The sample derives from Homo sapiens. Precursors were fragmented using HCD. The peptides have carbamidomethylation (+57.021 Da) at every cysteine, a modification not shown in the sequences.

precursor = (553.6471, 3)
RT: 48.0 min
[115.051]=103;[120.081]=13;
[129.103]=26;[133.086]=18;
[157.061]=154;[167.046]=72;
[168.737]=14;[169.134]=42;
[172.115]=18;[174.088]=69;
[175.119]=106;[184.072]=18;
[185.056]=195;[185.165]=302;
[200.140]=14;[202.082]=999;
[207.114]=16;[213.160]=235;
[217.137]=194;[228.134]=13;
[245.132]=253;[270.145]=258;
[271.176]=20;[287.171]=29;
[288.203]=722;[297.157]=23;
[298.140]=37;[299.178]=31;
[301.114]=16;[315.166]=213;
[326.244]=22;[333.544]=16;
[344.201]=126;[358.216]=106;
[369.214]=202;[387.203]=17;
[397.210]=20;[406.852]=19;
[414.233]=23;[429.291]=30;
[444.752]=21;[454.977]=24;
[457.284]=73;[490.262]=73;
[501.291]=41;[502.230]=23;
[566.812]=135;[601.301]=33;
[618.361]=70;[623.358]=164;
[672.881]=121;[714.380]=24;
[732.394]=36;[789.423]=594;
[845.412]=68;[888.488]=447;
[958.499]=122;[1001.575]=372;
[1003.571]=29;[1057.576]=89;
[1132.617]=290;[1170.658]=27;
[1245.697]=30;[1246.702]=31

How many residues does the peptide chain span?
Residue count: 15.

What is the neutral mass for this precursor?
From (m/z − 1.00728) × 3 we get 1657.919 Da.

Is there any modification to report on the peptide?
Modifications to report: none.

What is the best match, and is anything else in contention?
SNIVIMLVGNKSDLR 99%

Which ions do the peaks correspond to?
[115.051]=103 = none;[120.081]=13 = none;
[129.103]=26 = none;[133.086]=18 = none;
[157.061]=154 = none;[167.046]=72 = none;
[168.737]=14 = none;[169.134]=42 = none;
[172.115]=18 = none;[174.088]=69 = a2;
[175.119]=106 = y1;[184.072]=18 = b2-H2O;
[185.056]=195 = b2-NH3;[185.165]=302 = internal IV-CO;
[200.140]=14 = internal NI-CO;[202.082]=999 = b2;
[207.114]=16 = none;[213.160]=235 = internal IV;
[217.137]=194 = internal IM-CO;[228.134]=13 = internal NI;
[245.132]=253 = internal IM;[270.145]=258 = none;
[271.176]=20 = y2-NH3;[287.171]=29 = a3;
[288.203]=722 = y2;[297.157]=23 = b3-H2O;
[298.140]=37 = b3-NH3;[299.178]=31 = none;
[301.114]=16 = none;[315.166]=213 = b3;
[326.244]=22 = internal IVI;[333.544]=16 = none;
[344.201]=126 = internal VIM;[358.216]=106 = internal IML;
[369.214]=202 = none;[387.203]=17 = none;
[397.210]=20 = b4-NH3;[406.852]=19 = none;
[414.233]=23 = b4;[429.291]=30 = none;
[444.752]=21 = y8(2+);[454.977]=24 = none;
[457.284]=73 = internal IVIM;[490.262]=73 = y4;
[501.291]=41 = y9(2+);[502.230]=23 = none;
[566.812]=135 = y10(2+);[601.301]=33 = none;
[618.361]=70 = y5;[623.358]=164 = y11(2+);
[672.881]=121 = y12(2+);[714.380]=24 = none;
[732.394]=36 = y6;[789.423]=594 = y7;
[845.412]=68 = none;[888.488]=447 = y8;
[958.499]=122 = none;[1001.575]=372 = y9;
[1003.571]=29 = none;[1057.576]=89 = none;
[1132.617]=290 = y10;[1170.658]=27 = none;
[1245.697]=30 = y11;[1246.702]=31 = y11 13C

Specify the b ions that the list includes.
b2, b3 and b4.

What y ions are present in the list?
y1, y2, y4, y5, y6, y7, y8, y9, y10, y11 and y12.

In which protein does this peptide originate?
Ras-related protein Rab-11B (RAB11B, Q15907), residues 115 to 129; it is shared, with other genes numbering 1.

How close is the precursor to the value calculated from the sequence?
Against the calculated m/z of 553.6468, the error is +0.6 ppm.